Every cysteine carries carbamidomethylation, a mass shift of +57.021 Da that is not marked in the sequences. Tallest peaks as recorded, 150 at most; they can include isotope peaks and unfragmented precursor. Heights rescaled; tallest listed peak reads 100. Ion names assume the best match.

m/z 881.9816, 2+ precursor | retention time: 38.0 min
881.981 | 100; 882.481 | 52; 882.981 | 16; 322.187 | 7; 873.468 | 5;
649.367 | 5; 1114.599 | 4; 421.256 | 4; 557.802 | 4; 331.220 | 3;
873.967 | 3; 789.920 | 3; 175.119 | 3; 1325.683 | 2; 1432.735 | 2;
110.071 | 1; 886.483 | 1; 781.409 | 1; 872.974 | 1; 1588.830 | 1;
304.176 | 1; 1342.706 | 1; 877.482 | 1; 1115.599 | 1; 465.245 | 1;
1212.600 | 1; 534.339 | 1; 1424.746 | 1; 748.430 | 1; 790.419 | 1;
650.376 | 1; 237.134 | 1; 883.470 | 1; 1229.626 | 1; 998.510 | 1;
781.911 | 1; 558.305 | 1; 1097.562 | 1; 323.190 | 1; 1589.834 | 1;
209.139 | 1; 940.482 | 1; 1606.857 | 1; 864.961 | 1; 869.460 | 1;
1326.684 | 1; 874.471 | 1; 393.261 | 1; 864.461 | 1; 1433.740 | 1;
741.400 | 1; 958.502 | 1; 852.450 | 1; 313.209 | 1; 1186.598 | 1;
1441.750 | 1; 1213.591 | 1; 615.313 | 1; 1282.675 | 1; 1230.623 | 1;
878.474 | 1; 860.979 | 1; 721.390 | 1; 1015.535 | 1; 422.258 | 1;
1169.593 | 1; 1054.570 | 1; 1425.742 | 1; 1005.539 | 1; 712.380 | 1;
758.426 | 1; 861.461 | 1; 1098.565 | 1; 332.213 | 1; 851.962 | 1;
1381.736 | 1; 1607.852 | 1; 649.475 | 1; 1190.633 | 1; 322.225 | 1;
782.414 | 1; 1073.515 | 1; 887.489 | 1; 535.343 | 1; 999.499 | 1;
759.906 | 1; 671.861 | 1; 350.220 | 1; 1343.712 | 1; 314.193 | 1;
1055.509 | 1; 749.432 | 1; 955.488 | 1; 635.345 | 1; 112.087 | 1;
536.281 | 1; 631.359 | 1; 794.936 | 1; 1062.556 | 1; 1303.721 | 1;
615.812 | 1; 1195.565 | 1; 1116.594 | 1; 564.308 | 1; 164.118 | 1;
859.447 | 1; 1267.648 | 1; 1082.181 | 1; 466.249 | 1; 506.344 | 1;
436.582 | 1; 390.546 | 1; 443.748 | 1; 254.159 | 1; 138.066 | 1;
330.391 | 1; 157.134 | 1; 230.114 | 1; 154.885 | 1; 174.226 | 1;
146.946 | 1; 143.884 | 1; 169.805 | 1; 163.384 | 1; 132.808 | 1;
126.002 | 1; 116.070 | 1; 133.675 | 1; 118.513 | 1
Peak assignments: 175.119 = y1 +R | 331.220 = y2 +R | 758.426 = y6 | 886.483 = y7 +Q | 443.748 = y7++ | 1015.535 = y8 +E | 1114.599 = y9 +V | 557.802 = y9++ | 1229.626 = y10 +D | 615.313 = y10++ | 1342.706 = y11 +L | 671.861 = y11++ | 721.390 = y12++ +V | 789.920 = y13++ +H | 322.187 = b3 +AIH | 421.256 = b4 +V | 534.339 = b5 +L | 649.367 = b6 +D | 748.430 = b7 +V | 877.482 = b8 +E | 1005.539 = b9 +Q | 1062.556 = b10 +G | 1190.633 = b11 +Q | 1432.735 = b13 +LE | 1588.830 = b14 +R | 794.936 = b14++ | 313.209 = y2-H2O | 314.193 = y2-NH3 | 741.400 = y6-NH3 | 869.460 = y7-NH3 | 998.510 = y8-NH3 | 1097.562 = y9-NH3 | 1212.600 = y10-NH3 | 1325.683 = y11-NH3 | 1424.746 = y12-NH3 | 712.380 = y12-H2O++ | 781.409 = y13-NH3++ | 304.176 = b3-H2O | 631.359 = b6-H2O | 157.134 = a2 | 393.261 = a4 | 506.344 = a5 | 872.974 = prec-H2O++ | 873.468 = prec-NH3++ | 881.981 = prec++ | 209.139 = internal-HV-CO | 237.134 = internal-HV | 350.220 = internal-IHV | 465.245 = internal-HVLD | 110.071 = imm H | 112.087 = imm R-NH3 | 323.190 = b3 13C | 422.258 = b4 13C | 466.249 = internal-HVLD 13C | 535.343 = b5 13C | 558.305 = y9++ 13C | 615.812 = y10++ 13C | 650.376 = b6 13C | 749.432 = b7 13C | 781.911 = y13-NH3++ 13C | 782.414 = y13-NH3++ 13C2 | 790.419 = y13++ 13C | 873.967 = prec-NH3++ 13C | 874.471 = prec-NH3++ 13C2 | 882.481 = prec++ 13C | 882.981 = prec++ 13C2 | 887.489 = y7 13C | 1098.565 = y9-NH3 13C | 1115.599 = y9 13C | 1116.594 = y9 13C2 | 1230.623 = y10 13C | 1326.684 = y11-NH3 13C | 1343.712 = y11 13C | 1425.742 = y12-NH3 13C | 1433.740 = b13 13C | 1589.834 = b14 13C
Proposed peptide: AIHVLDVEQGQLERR
Certainty: 0.99
Chemical formula: C75H127N25O24
Precursor error: +0.0 ppm
Share of listed intensity explained: 95%
Neutral mass: 1761.949 Da
Stretches of unproven order: A1-I2, L12-E13

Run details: Source species: Homo sapiens. Protein cleavage by trypsin. Fragmentation method: HCD.